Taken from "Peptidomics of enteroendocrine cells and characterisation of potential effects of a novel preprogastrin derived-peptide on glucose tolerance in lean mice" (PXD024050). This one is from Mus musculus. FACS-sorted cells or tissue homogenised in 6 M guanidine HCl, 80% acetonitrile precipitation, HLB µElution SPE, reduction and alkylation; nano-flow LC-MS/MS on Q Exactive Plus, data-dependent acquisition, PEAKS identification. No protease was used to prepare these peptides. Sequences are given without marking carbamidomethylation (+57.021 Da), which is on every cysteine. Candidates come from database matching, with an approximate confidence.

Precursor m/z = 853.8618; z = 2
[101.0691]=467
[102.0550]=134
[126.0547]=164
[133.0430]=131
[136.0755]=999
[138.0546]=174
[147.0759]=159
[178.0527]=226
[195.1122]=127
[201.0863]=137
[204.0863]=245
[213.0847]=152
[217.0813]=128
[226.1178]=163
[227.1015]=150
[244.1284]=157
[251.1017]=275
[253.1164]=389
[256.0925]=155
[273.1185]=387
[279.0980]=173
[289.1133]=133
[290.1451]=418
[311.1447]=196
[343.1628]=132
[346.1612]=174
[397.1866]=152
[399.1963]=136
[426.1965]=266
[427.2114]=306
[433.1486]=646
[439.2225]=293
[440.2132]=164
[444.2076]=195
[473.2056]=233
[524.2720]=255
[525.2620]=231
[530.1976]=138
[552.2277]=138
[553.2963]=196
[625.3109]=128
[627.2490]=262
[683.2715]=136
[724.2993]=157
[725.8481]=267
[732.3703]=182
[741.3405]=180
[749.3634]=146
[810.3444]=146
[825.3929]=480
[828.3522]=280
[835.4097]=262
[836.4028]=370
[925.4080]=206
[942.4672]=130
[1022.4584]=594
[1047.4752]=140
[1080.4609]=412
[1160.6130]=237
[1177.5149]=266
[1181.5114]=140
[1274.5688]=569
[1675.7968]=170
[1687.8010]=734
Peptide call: SGQCPPPPTCVGTDYA, 90%
Modifications: only the fixed ones; Chemical formula: C71H107N19O26S2; Precursor error: +0.8 ppm; Matched intensity: 32%; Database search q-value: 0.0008; Protein match: Lipoma-preferred partner homolog (Lpp, Q8BFW7); Residues: 260-275; Precursor neutral mass: 1705.709 Da
Fragment annotation: immonium Q = 101.0691, immonium C(cam) = 133.0430, immonium Y = 136.0755, y2 = 253.1164, b3-NH3 = 256.0925, b3 = 273.1185, b4 = 433.1486, b5 = 530.1976, b6 = 627.2490, b7 = 724.2993, y10 = 1080.4609, y11 = 1177.5149, b11 = 1181.5114, y12 = 1274.5688